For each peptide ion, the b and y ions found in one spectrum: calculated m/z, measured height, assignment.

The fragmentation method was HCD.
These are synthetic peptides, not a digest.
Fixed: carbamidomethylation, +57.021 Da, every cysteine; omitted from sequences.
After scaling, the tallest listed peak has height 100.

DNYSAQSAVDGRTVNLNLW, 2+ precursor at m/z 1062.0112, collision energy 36
<pre>
[205.097, 23] y1+
[230.077, 100] b2+
[318.181, 13] y2+
[393.140, 28] b3+
[480.173, 11] b4+
[551.210, 5] b5+
[679.268, 4] b6+
[766.300, 4] b7+
[1072.590, 43] y9+
[1187.617, 29] y10+
[1286.685, 12] y11+
[1357.722, 12] y12+
[1444.754, 12] y13+
</pre>

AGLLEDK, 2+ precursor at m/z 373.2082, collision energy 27
<pre>
[129.066, 20] b2+
[147.113, 13] y1+
[242.150, 17] b3+
[262.140, 47] y2+
[309.179, 17] y5++
[391.182, 35] y3+
[504.266, 100] y4+
[617.350, 42] y5+
[674.372, 94] y6+
</pre>

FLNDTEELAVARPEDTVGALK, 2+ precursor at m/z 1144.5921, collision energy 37
<pre>
[147.113, 100] y1+
[260.197, 79] y2+
[261.160, 87] b2+
[331.234, 26] y3+
[375.203, 25] b3+
[388.255, 93] y4+
[487.324, 19] y5+
[490.230, 27] b4+
[588.372, 36] y6+
[591.277, 11] b5+
[703.398, 7] y7+
[720.320, 6] b6+
[849.362, 11] b7+
[899.981, 11] y17++
[929.494, 34] y9+
[957.494, 8] y18++
[962.447, 4] b8+
[1014.516, 7] y19++
[1014.997, 7] b19++
[1033.484, 6] b9+
[1085.595, 21] y10+
[1156.632, 55] y11+
[1255.700, 42] y12+
[1326.738, 69] y13+
[1359.690, 14] b12+
[1439.822, 39] y14+
[1568.864, 32] y15+
[1585.786, 7] b14+
[1697.907, 24] y16+
[1700.813, 27] b15+
[1798.954, 18] y17+
[1913.981, 9] y18+
</pre>

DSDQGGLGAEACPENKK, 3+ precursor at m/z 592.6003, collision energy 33
<pre>
[147.113, 18] y1+
[203.066, 47] b2+
[275.208, 11] y2+
[308.177, 12] y5++
[318.093, 16] b3+
[389.251, 12] y3+
[423.711, 10] y7++
[488.232, 13] y8++
[518.293, 6] y4+
[523.750, 11] y9++
[552.261, 83] y10++
[608.803, 23] y11++
[615.346, 89] y5+
[637.314, 20] y12++
[665.825, 100] y13++
[729.854, 15] y14++
[775.377, 44] y6+
[787.367, 19] y15++
[846.414, 46] y7+
[975.456, 31] y8+
[1046.494, 16] y9+
[1103.515, 43] y10+
[1216.599, 4] y11+
[1330.642, 6] y13+
</pre>

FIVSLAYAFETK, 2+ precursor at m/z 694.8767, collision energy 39
<pre>
[147.113, 21] y1+
[248.160, 69] y2+
[261.160, 100] b2+
[377.203, 24] y3+
[447.260, 5] b4+
[524.271, 48] y4+
[595.309, 44] y5+
[758.372, 31] y6+
[829.409, 28] y7+
[942.493, 9] y8+
[1029.525, 23] y9+
[1128.594, 16] y10+
</pre>

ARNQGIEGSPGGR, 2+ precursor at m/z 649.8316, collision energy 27
<pre>
[175.119, 32] y1+
[228.146, 24] b2+
[386.215, 25] y4+
[527.268, 20] b5+
[530.268, 100] y6+
[659.311, 38] y7+
[769.395, 75] b7+
[913.449, 41] b9+
[1071.518, 25] y11+
[1124.544, 32] b12+
</pre>

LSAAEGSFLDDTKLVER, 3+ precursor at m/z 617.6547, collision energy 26
<pre>
[175.119, 4] y1+
[201.123, 30] b2+
[272.160, 8] b3+
[304.162, 4] y2+
[322.708, 1] y5++
[343.198, 7] b4+
[373.232, 5] y6++
[403.230, 4] y3+
[430.745, 2] y7++
[472.240, 4] b5+
[488.259, 4] y8++
[516.314, 6] y4+
[529.262, 1] b6+
[544.801, 6] y9++
[616.294, 1] b7+
[618.335, 24] y10++
[644.409, 2] y5+
[661.851, 12] y11++
[690.362, 78] y12++
[745.457, 5] y6+
[754.883, 65] y13++
[763.362, 1] b8+
[790.402, 69] y14++
[825.920, 100] y15++
[860.484, 2] y7+
[869.436, 68] y16++
[975.511, 10] y8+
[1088.595, 7] y9+
[1106.500, 1] b11+
[1235.663, 3] y10+
[1322.695, 1] y11+
[1335.643, 1] b13+
[1379.717, 2] y12+
[1508.759, 1] y13+
</pre>

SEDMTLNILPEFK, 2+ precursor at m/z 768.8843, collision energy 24
<pre>
[147.113, 3] y1+
[217.082, 12] b2+
[294.181, 10] y2+
[332.109, 26] b3+
[423.224, 2] y3+
[463.149, 4] b4+
[520.277, 100] y4+
[537.813, 1] y9++
[564.197, 7] b5+
[603.334, 1] y10++
[633.361, 33] y5+
[660.847, 1] y11++
[677.281, 4] b6+
[725.368, 1] y12++
[746.445, 11] y6+
[791.324, 5] b7+
[860.488, 35] y7+
[904.408, 16] b8+
[973.572, 29] y8+
[1017.492, 12] b9+
[1074.619, 32] y9+
[1114.545, 1] b10+
[1205.660, 9] y10+
[1243.588, 1] b11+
[1320.687, 18] y11+
[1390.656, 1] b12+
</pre>

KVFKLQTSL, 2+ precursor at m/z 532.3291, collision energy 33
<pre>
[132.102, 25] y1+
[219.134, 48] y2+
[228.171, 17] b2+
[308.713, 2] b5++
[320.182, 14] y3+
[375.239, 24] b3+
[418.747, 2] y7++
[423.266, 6] b7++
[448.240, 11] y4+
[466.782, 10] b8++
[503.334, 11] b4+
[561.324, 6] y5+
[689.419, 20] y6+
[744.477, 18] b6+
[836.488, 100] y7+
[845.524, 13] b7+
[932.556, 6] b8+
[935.556, 37] y8+
</pre>

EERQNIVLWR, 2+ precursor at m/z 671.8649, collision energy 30
<pre>
[175.119, 30] y1+
[361.198, 8] y2+
[385.693, 3] b6++
[415.194, 7] b3+
[435.227, 3] b7++
[474.282, 11] y3+
[542.822, 37] y8++
[573.351, 13] y4+
[584.809, 1] b9++
[607.344, 100] y9++
[657.295, 4] b5+
[686.435, 6] y5+
[770.379, 7] b6+
[800.478, 8] y6+
[869.448, 13] b7+
[928.536, 14] y7+
[982.532, 21] b8+
[1168.611, 15] b9+
</pre>

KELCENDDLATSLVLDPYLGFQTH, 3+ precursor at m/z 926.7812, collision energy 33
<pre>
[156.077, 31] y1+
[257.124, 25] y2+
[258.145, 2] b2+
[371.229, 9] b3+
[385.183, 20] y3+
[445.190, 1] b7++
[481.740, 21] y8++
[502.703, 21] b8++
[531.260, 8] b4+
[532.251, 18] y4+
[559.245, 32] b9++
[589.273, 61] y5+
[594.764, 37] b10++
[645.288, 16] b11++
[660.302, 7] b5+
[688.804, 7] b12++
[702.357, 34] y6+
[745.346, 2] b13++
[774.345, 3] b6+
[794.880, 1] b14++
[865.420, 13] y7+
[889.372, 4] b7+
[962.473, 100] y8+
[1004.399, 38] b8+
[1077.500, 28] y9+
[1117.483, 26] b9+
[1188.520, 15] b10+
[1190.584, 21] y10+
[1289.652, 9] y11+
[1376.600, 5] b12+
[1489.684, 3] b13+
</pre>

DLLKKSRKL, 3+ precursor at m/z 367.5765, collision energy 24
<pre>
[132.102, 1] y1+
[229.118, 9] b2+
[252.169, 1] y4++
[260.197, 1] y2+
[316.216, 3] y5++
[342.202, 1] b3+
[343.216, 1] b6++
[380.264, 22] y6++
[416.298, 1] y3+
[421.266, 1] b7++
[436.806, 100] y7++
[485.314, 6] b8++
[493.348, 9] y8++
[503.330, 6] y4+
[598.392, 1] b5+
[631.425, 11] y5+
[759.520, 1] y6+
</pre>